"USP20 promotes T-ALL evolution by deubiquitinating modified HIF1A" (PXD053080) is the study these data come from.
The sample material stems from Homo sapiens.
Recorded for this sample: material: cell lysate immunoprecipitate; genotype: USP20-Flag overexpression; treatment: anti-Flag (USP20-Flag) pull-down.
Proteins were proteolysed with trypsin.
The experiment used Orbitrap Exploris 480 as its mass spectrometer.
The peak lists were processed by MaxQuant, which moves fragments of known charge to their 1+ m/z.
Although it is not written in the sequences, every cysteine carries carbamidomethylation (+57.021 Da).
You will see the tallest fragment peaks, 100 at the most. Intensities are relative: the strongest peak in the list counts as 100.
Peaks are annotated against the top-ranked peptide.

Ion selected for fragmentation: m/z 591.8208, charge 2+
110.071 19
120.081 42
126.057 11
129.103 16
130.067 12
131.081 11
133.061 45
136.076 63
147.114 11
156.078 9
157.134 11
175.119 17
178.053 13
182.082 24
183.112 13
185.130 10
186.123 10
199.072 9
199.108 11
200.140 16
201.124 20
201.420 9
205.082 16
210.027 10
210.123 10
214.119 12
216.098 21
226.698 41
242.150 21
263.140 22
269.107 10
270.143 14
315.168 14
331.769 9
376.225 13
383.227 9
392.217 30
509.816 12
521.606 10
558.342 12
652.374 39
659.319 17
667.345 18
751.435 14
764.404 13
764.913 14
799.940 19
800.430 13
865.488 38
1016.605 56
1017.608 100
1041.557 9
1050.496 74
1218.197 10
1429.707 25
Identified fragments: 205.082 y2 +AD | 800.430 y8 | 199.108 b2 +TP | 270.143 b3 +A | 383.227 b4 +I | 652.374 b7 +PTA | 751.435 b8 +V | 865.488 b9 +N | 242.150 a3
ID: TPAIPTAVNLAD, probability 99%
PTMs: none | Calculated mass: 1181.6292 Da | Error: -1.8 ppm | Share of listed intensity explained: 15% | Bonds covered: 7 of 11 | From protein: Serine/arginine repetitive matrix protein 2 (SRRM2, Q9UQ35) | Organism: Homo sapiens | Measured neutral mass: 1181.627 Da | Termini: one end was not made by the enzyme